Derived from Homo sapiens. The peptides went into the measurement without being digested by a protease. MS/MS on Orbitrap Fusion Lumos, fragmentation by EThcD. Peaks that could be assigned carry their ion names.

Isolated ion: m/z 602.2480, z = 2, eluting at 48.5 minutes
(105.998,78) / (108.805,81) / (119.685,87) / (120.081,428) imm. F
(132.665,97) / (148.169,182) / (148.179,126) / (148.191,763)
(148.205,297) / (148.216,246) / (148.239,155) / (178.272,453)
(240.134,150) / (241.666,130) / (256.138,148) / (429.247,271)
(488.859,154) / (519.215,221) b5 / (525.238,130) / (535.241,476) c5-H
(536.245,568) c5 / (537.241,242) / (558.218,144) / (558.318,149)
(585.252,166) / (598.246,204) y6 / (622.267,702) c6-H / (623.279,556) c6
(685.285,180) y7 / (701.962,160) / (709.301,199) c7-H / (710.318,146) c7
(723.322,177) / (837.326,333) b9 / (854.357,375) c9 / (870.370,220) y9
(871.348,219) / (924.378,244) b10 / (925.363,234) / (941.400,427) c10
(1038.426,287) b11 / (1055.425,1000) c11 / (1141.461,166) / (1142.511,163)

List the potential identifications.
DAFGQSSGSSNF
Estimated confidence: 99%

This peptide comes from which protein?
Arf-GAP domain and FG repeat-containing protein 1 (AGFG1, P52594), residues 244 to 255.